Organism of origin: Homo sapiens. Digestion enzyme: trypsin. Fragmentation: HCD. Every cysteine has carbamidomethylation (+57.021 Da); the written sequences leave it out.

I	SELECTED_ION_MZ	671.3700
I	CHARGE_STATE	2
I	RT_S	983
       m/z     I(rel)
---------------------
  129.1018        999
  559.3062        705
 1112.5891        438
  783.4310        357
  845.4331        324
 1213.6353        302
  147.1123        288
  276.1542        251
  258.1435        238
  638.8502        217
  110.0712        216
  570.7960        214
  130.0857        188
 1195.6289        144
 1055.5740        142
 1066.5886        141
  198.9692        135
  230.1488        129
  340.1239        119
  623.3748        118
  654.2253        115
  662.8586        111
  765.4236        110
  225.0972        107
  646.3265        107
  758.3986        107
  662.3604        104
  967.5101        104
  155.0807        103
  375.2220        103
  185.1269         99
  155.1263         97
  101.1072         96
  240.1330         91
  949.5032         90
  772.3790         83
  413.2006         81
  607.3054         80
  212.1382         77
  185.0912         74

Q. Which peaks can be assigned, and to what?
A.
147.11  y1 +K
276.15  y2 +E
375.22  y3 +V
559.31  y5 +PS
758.40  y7 +AQ
845.43  y8 +S
1055.57  y10 +PL
1112.59  y11 +G
1213.64  y12 +T
230.15  b2 +KT
783.43  b8
967.51  b10 +PS
1066.59  b11 +V
1195.63  b12 +E
129.10  y1-H2O
130.09  y1-NH3
258.14  y2-H2O
212.14  b2-H2O
765.42  b8-H2O
949.50  b10-H2O
101.11  a1
662.36  parent-H2O++
662.86  parent-NH3++
155.08  GP internal
185.09  PS internal
413.20  PSVE internal

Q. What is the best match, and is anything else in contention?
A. KTGPLSAQPSVEK
Chance of being right: 99%
Alternative assignments: none

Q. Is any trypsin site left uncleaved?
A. Cleavage was missed after K1, for a total of 1.